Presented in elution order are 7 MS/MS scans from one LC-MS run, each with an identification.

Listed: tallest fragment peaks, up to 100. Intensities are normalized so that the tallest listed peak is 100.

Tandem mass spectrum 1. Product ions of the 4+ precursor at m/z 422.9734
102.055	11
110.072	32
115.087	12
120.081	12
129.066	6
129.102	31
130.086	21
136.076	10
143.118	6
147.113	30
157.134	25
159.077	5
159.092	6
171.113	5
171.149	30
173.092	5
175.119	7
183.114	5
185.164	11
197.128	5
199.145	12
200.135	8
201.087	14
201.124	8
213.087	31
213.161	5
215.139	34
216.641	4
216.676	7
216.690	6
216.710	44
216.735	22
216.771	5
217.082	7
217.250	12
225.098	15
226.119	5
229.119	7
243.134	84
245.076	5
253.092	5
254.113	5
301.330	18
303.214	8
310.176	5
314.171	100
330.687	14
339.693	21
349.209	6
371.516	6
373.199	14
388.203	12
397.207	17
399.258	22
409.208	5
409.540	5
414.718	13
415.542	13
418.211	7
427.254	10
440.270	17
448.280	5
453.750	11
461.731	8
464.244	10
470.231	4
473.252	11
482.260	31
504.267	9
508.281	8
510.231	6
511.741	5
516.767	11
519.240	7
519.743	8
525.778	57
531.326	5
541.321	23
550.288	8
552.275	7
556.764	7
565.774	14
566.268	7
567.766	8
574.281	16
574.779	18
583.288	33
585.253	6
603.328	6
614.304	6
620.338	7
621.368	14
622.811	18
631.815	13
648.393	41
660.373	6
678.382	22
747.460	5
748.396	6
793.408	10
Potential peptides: {"LEAIPN(deam)SGLDHTHRK": "99%"}
Chemical formula: C72H117N23O24; Observed mass: 1687.864 Da; Stretches of unproven order: L1-E2
Peaks accounted for:
147.113,y1+
303.214,y2+
440.270,y3+
541.321,y4+
678.382,y5+
339.693,y5++
793.408,y6+
397.207,y6++
453.750,y7++
482.260,y8++
525.778,y9++
583.288,y10++
631.815,y11++
243.134,b2+
314.171,b3+
427.254,b4+
574.779,b11++
129.102,y1-H2O+
130.086,y1-NH3+
660.373,y5-H2O+
330.687,y5-H2O++
388.203,y6-H2O++
473.252,y8-H2O++
516.767,y9-H2O++
574.281,y10-H2O++
622.811,y11-H2O++
565.774,b11-H2O++
566.268,b11-NH3++
215.139,a2+
399.258,a4+
143.118,internal GL-CO
171.113,internal GL
173.092,internal EA-CO
201.087,internal EA
201.124,internal LD-CO
213.087,internal PN(deam)
225.098,internal DH-CO
229.119,internal LD
253.092,internal DH
585.253,internal PN(deam)SGLD
102.055,imm E
110.072,imm H

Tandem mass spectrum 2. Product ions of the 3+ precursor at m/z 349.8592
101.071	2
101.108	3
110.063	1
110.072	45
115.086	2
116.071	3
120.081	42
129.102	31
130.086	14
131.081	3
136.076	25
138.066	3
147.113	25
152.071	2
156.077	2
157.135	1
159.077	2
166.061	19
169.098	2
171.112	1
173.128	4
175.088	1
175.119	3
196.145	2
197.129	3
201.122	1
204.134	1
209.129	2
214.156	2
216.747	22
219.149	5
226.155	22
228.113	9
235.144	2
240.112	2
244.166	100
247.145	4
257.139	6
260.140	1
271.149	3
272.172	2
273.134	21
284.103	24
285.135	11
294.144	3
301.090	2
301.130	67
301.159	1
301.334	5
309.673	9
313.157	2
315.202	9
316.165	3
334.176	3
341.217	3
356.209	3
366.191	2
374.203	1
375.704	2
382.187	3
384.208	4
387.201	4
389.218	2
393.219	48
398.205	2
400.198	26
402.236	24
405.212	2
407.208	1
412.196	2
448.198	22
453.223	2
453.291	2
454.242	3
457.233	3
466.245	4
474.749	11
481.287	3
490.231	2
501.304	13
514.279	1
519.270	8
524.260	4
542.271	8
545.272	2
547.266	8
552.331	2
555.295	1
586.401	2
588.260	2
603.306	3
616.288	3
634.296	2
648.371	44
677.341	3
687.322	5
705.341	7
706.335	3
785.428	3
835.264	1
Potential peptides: {"VYHFVSAPK": "99%"}
Chemical formula: C51H74N12O12; Observed mass: 1046.556 Da; Termini: one end was not made by the enzyme; Stretches of unproven order: none
Peaks accounted for:
147.113,y1+
244.166,y2+
315.202,y3+
402.236,y4+
501.304,y5+
648.371,y6+
785.428,y7+
393.219,y7++
474.749,y8++
400.198,b3+
547.266,b4+
129.102,y1-H2O+
130.086,y1-NH3+
226.155,y2-H2O+
382.187,b3-H2O+
235.144,a2+
519.270,a4+
131.081,internal SA-CO
159.077,internal SA
169.098,internal AP
219.149,internal FV-CO
247.145,internal FV
257.139,internal HF-CO
273.134,internal YH-CO
285.135,internal HF
301.130,internal YH
316.165,internal FVS-H2O
334.176,internal FVS
405.212,internal FVSA
448.198,internal YHF
101.108,imm K
110.072,imm H
120.081,imm F
136.076,imm Y

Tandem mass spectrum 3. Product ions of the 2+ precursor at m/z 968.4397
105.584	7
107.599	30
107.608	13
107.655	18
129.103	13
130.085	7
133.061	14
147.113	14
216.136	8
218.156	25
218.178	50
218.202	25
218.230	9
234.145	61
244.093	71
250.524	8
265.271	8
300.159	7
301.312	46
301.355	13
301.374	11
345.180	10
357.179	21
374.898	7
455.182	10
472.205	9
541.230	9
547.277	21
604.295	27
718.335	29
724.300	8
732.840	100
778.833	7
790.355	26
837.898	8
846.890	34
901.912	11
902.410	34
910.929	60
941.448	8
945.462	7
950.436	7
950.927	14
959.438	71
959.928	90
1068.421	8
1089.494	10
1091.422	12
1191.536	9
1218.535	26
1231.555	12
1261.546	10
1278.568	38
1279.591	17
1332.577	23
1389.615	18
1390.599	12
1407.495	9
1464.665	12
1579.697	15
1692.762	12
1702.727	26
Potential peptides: {"DQLDSVSGRMENGPSESK": "99%"}
Chemical formula: C76H126N24O33S; Observed mass: 1934.865 Da; Stretches of unproven order: S5-V6, G8-M10, P14-E16
Peaks accounted for:
147.113,y1+
234.145,y2+
547.277,y5+
604.295,y6+
718.335,y7+
1191.536,y11+
1278.568,y12+
1464.665,y14+
732.840,y14++
1579.697,y15+
790.355,y15++
1692.762,y16+
846.890,y16++
910.929,y17++
244.093,b2+
357.179,b3+
472.205,b4+
1089.494,b10+
1218.535,b11+
1332.577,b12+
1389.615,b13+
1702.727,b16+
129.103,y1-H2O+
130.085,y1-NH3+
216.136,y2-H2O+
345.180,y3-H2O+
1261.546,y12-NH3+
837.898,y16-H2O++
901.912,y17-H2O++
902.410,y17-NH3++
455.182,b4-NH3+
541.230,b5-H2O+
941.448,b9-NH3+
778.833,b15-NH3++
959.438,p-H2O++
959.928,p-NH3++

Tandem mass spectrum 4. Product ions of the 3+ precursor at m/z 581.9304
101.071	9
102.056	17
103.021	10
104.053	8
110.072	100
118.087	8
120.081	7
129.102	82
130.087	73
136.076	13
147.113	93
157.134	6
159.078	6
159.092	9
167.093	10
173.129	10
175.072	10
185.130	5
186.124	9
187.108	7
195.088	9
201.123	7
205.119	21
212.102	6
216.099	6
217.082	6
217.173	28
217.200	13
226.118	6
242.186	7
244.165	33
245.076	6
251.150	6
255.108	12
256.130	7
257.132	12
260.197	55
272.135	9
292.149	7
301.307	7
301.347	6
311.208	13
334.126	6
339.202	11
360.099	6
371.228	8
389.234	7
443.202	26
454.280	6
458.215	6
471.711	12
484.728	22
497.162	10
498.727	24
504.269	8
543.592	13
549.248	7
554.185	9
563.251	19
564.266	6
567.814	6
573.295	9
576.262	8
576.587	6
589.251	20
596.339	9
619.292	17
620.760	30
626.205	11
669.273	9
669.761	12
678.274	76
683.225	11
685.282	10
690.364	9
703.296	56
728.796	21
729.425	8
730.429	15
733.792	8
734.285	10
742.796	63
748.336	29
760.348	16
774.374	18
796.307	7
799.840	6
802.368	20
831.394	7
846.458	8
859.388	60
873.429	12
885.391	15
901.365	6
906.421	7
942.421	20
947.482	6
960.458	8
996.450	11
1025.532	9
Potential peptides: {"DRWMNVGHEDDELK": "99%"}
Chemical formula: C73H110N22O26S; Observed mass: 1742.769 Da; Stretches of unproven order: D1-R2
Peaks accounted for:
147.113,y1+
260.197,y2+
389.234,y3+
504.269,y4+
619.292,y5+
748.336,y6+
885.391,y7+
443.202,y7++
942.421,y8+
471.711,y8++
272.135,b2+
458.215,b3+
589.251,b4+
703.296,b5+
802.368,b6+
859.388,b7+
996.450,b8+
498.727,b8++
563.251,b9++
620.760,b10++
678.274,b11++
742.796,b12++
129.102,y1-H2O+
130.087,y1-NH3+
242.186,y2-H2O+
371.228,y3-H2O+
255.108,b2-NH3+
685.282,b5-H2O+
669.273,b11-H2O++
669.761,b11-NH3++
733.792,b12-H2O++
734.285,b12-NH3++
774.374,a6+
831.394,a7+
576.262,p-NH3+++
167.093,internal GH-CO
195.088,internal GH
217.082,internal ED-CO
245.076,internal ED
497.162,internal HEDD
102.056,imm E
104.053,imm M
110.072,imm H
159.092,imm W

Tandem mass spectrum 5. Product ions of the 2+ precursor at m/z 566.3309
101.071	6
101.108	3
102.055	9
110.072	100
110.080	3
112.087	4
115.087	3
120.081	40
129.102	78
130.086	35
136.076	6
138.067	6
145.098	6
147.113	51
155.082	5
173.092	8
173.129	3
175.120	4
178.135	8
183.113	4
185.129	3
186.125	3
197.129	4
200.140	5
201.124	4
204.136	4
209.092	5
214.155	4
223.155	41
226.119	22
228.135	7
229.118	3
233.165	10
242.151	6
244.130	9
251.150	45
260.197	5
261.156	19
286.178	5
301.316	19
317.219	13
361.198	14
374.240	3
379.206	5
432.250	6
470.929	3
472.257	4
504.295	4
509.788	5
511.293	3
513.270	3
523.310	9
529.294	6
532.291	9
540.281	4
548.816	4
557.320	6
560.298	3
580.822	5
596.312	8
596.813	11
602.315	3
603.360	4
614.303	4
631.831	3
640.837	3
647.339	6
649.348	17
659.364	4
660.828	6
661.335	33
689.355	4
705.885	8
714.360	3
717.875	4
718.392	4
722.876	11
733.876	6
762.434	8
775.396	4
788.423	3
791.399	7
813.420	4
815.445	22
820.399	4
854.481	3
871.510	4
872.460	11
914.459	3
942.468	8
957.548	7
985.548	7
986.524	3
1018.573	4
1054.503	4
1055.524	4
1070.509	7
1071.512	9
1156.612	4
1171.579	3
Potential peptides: {"LFSRVPN(deam)GLK": "99%"}
Chemical formula: C52H86N14O14; Observed mass: 1130.647 Da; Stretches of unproven order: S3-R4
Peaks accounted for:
147.113,y1+
260.197,y2+
317.219,y3+
432.250,y4+
529.294,y5+
871.510,y8+
1018.573,y9+
509.788,y9++
261.156,b2+
504.295,b4+
603.360,b5+
815.445,b7+
872.460,b8+
985.548,b9+
129.102,y1-H2O+
130.086,y1-NH3+
854.481,y8-NH3+
233.165,a2+
957.548,a9+
557.320,p-H2O++
101.108,imm K
112.087,imm R-NH3
120.081,imm F

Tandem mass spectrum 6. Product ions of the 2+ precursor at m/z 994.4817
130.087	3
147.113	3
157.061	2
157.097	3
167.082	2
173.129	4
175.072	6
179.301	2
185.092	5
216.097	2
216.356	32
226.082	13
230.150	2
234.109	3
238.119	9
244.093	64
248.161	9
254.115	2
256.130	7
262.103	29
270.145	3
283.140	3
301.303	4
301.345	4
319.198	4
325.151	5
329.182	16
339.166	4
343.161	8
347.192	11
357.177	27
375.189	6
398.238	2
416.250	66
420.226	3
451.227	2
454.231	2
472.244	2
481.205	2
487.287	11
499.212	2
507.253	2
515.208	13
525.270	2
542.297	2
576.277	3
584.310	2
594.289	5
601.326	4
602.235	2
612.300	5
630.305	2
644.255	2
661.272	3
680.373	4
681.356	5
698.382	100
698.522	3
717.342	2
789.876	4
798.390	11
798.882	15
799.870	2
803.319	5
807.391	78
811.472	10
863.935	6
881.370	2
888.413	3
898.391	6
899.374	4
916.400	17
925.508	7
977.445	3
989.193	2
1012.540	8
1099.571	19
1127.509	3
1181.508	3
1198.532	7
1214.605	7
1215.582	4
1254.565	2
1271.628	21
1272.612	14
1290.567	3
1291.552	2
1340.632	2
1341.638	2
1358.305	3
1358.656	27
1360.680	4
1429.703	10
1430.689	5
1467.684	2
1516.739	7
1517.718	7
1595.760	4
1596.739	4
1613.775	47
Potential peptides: {"SSSLPSASGDSSNLPNAPATK": "99%"}
Chemical formula: C81H134N24O34; Observed mass: 1986.949 Da; Stretches of unproven order: none
Peaks accounted for:
147.113,y1+
248.161,y2+
319.198,y3+
416.250,y4+
487.287,y5+
601.326,y6+
698.382,y7+
811.472,y8+
925.508,y9+
1012.540,y10+
1099.571,y11+
1214.605,y12+
1271.628,y13+
1358.656,y14+
1429.703,y15+
1516.739,y16+
1613.775,y17+
807.391,y17++
863.935,y18++
175.072,b2+
262.103,b3+
375.189,b4+
472.244,b5+
630.305,b7+
717.342,b8+
1290.567,b14+
130.087,y1-NH3+
230.150,y2-H2O+
398.238,y4-H2O+
584.310,y6-NH3+
680.373,y7-H2O+
681.356,y7-NH3+
1340.632,y14-H2O+
1341.638,y14-NH3+
1595.760,y17-H2O+
1596.739,y17-NH3+
798.390,y17-H2O++
798.882,y17-NH3++
157.061,b2-H2O+
244.093,b3-H2O+
357.177,b4-H2O+
454.231,b5-H2O+
612.300,b7-H2O+
234.109,a3+
347.192,a4+
157.097,internal PS-CO
167.082,internal PS-H2O
185.092,internal PS
216.097,internal ASG
238.119,internal PSA-H2O
256.130,internal PSA
270.145,internal PAT
283.140,internal PNA
343.161,internal PSAS
451.227,internal PNAPA
515.208,internal PSASGD

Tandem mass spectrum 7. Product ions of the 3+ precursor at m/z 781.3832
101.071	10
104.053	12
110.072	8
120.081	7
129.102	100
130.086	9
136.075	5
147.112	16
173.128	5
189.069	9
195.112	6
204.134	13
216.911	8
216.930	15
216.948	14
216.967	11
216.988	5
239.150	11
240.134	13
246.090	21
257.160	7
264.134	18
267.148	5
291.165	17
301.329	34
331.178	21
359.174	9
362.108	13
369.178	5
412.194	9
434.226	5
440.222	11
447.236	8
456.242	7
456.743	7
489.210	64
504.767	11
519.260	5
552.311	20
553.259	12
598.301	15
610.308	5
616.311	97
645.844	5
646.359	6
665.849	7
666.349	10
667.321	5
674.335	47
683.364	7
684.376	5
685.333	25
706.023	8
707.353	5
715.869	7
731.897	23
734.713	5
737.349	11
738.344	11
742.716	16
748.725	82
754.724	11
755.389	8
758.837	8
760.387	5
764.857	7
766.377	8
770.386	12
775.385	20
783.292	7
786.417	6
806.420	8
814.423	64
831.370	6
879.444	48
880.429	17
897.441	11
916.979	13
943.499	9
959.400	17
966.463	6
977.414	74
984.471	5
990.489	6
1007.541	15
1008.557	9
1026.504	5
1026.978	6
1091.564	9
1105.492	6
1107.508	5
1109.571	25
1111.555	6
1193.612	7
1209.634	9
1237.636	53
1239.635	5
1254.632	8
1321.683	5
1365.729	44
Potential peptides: {"MGGLPRTTPPTQKPPS(ph)PPMSGK": "99%"}
Chemical formula: C98H165N28O32PS2; Observed mass: 2341.128 Da; Stretches of unproven order: M1-G2, P5-T8, P15-S16, P18-M19
Peaks accounted for:
147.112,y1+
204.134,y2+
291.165,y3+
519.260,y5+
616.311,y6+
977.414,y9+
489.210,y9++
553.259,y10++
764.857,y14++
189.069,b2+
246.090,b3+
359.174,b4+
814.423,b8+
456.242,b9++
504.767,b10++
1109.571,b11+
1237.636,b12+
1365.729,b13+
683.364,b13++
731.897,b14++
129.102,y1-H2O+
130.086,y1-NH3+
598.301,y6-H2O+
685.333,y7-H3PO4+
879.444,y9-H3PO4+
959.400,y9-H2O+
440.222,y9-H3PO4++
1007.541,y10-H3PO4+
715.869,y14-H3PO4++
943.499,y18-H3PO4++
447.236,b9-H2O++
1091.564,b11-H2O+
331.178,a4+
1209.634,a12+
748.725,p-H3PO4+++
775.385,p-H2O+++
195.112,internal PP
257.160,internal QK
362.108,internal PPS(ph)
552.311,internal PPTQK
101.071,imm Q
104.053,imm M
456.743,b9++ isotope

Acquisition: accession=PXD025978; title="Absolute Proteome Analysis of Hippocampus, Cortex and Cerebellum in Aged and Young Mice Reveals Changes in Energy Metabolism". The biological source of the sample is Mus musculus. The sample: strain: C57BL/10J; extract: SDS lysate, MED FASP LysC and trypsin digest. Digestion enzyme: trypsin. MS/MS on Q Exactive HF, fragmentation by HCD.